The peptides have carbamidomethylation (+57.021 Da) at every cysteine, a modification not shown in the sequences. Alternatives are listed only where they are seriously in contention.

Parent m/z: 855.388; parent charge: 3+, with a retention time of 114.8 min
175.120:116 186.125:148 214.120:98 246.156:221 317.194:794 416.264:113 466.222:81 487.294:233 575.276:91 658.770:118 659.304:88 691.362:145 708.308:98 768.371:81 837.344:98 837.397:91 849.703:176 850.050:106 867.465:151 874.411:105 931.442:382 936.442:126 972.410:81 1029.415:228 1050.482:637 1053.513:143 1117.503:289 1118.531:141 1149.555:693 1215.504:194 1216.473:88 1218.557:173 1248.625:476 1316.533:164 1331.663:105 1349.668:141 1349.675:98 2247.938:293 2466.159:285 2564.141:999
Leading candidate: NVASESHEPVVVTGEGS(ph)NGM(ox)AVAAR (99%)
Molecular formula: C101H167N32O42PS; Bonds covered: 13 of 24; Precursor neutral mass: 2563.142 Da
Assigned peaks:
- y1, 175.12
- a2, 186.13
- b2, 214.12
- y2, 246.16
- y3, 317.19
- y4, 416.26
- y10-H3PO4++, 466.22
- y5, 487.29
- b11++, 575.28
- y13++, 658.77
- y14-H3PO4++, 659.30
- y7, 691.36
- y14++, 708.31
- b15++, 768.37
- b8-NH3, 837.34
- precursor-NH3+++, 849.70
- y9-H3PO4, 874.41
- y10-H3PO4, 931.44
- y9, 972.41
- y10, 1029.42
- b10, 1050.48
- y12-H3PO4, 1117.50
- b11, 1149.56
- y12, 1215.50
- y13-H3PO4, 1218.56
- b12, 1248.63
- y13, 1316.53
- b13-H2O, 1331.66
- b13, 1349.67
- b22, 2247.94
- precursor, 2564.14

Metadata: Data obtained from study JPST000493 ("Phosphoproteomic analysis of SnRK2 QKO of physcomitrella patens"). Sample details: organism: Physcomitrella patens. Digestion enzyme: trypsin. Instrument of acquisition: TripleTOF 5600.